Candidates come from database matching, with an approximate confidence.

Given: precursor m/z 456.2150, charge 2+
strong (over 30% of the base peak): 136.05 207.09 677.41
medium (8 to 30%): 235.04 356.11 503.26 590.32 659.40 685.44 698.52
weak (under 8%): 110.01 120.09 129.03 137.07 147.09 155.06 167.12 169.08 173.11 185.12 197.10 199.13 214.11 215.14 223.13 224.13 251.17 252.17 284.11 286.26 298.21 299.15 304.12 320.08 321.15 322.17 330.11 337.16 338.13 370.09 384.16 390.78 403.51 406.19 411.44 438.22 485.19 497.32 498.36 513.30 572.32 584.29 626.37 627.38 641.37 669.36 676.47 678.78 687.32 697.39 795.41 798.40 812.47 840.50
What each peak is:
imm F: 120.09
imm Y: 136.05
y1-H2O: 167.12
y1: 185.12
a2: 207.09
b2: 235.04
y5^2+: 252.17
y3: 299.15
b3-H2O: 304.12
b3: 322.17
y4: 356.11
y5: 503.26
y6: 590.32
y7-H2O: 659.40
y7: 677.41
y8: 840.50
Suggested sequence: AYSSFGGGR[Label:13C(6)15N(4)] [0.99]
Chemical formula: C33[13C]6H56N8[15N]4O13
Theoretical neutral mass: 910.4172 Da
Matched intensity: 68%
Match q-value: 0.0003
Organism: Homo sapiens
Measured neutral mass: 910.415 Da

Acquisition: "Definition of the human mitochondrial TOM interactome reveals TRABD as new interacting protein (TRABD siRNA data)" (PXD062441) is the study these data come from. The biological material was derived from Homo sapiens. Conditions of this sample: strain: HEK293 Flp-In T-REx; material: whole cell lysate; medium: SILAC DMEM high glucose with 10% dialyzed FBS; time: 72 h after siRNA transfection; silac mix: TRABD siRNA versus non-targeting siRNA. For digestion, trypsin was used. Note that the data were acquired on Orbitrap Ascend with HCD fragmentation. Fragment tolerance: 0.5 m/z.